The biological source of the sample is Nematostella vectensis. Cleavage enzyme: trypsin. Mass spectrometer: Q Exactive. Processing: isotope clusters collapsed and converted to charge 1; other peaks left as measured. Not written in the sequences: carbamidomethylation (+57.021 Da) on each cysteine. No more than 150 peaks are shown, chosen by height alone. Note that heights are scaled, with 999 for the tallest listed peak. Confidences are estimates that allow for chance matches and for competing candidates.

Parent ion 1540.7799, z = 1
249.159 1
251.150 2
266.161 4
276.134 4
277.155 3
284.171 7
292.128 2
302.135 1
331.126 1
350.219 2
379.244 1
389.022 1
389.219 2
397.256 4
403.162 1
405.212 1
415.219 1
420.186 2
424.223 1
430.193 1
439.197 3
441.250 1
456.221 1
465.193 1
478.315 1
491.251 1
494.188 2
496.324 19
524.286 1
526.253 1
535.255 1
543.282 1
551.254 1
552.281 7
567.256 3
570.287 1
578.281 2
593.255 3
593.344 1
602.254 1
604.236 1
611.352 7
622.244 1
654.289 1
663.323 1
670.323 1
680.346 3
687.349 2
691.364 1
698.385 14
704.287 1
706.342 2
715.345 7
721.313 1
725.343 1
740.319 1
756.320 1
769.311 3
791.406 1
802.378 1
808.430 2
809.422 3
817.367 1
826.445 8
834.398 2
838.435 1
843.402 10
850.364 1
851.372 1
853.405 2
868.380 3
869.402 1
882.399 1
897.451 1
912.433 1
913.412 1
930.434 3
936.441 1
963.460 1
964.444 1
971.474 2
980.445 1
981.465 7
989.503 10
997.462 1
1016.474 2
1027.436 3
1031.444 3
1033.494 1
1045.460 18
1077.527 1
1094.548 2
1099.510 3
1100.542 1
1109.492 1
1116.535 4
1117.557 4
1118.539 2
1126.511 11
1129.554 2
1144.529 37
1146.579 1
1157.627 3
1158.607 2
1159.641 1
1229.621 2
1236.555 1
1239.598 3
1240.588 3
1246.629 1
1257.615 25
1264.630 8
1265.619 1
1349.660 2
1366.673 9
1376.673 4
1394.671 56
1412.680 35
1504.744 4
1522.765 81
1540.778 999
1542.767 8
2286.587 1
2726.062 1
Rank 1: YIFQYQSDVIHK
Match confidence: very high
Modifications: none
Molecular formula: C73H105N17O20
Monoisotopic mass: 1539.7722 Da
Precursor mass error: +0.3 ppm
From protein: Vitellogenin (NEMVEDRAFT_v1g205229, A7S177)
Protein positions: 22-33
Protein's organism: Nematostella vectensis
Neutral mass: 1539.773 Da
Annotation: a2 at 249.16, internal IH at 251.15, y2-H2O at 266.16, internal FQ at 276.13, b2 at 277.16, y2 at 284.17, internal QY at 292.13, internal SDV at 302.14, internal QSD at 331.13, internal VIH at 350.22, y3-H2O at 379.24, internal IFQ at 389.22, y3 at 397.26, internal SDVI at 415.22, internal QYQ at 420.19, b3 at 424.22, internal QSDV at 430.19, internal FQY at 439.20, y4-H2O at 478.32, internal YQSD at 494.19, y4 at 496.32, a4 at 524.29, b4 at 552.28, internal FQYQ at 567.26, y5 at 611.35, a5 at 687.35, y6 at 698.39, b5 at 715.35, y7-H2O at 808.43, y7-NH3 at 809.42, y7 at 826.45, b6 at 843.40, b7-NH3 at 913.41, b7 at 930.43, y8 at 989.50, b8 at 1045.46, y9-NH3 at 1100.54, a9 at 1116.54, y9 at 1117.56, b9-H2O at 1126.51, b9 at 1144.53, a10 at 1229.62, b10-H2O at 1239.60, b10-NH3 at 1240.59, y10-H2O at 1246.63, b10 at 1257.62, y10 at 1264.63, a11 at 1366.67, b11-H2O at 1376.67, b11 at 1394.67, precursor-H2O at 1522.77, precursor at 1540.78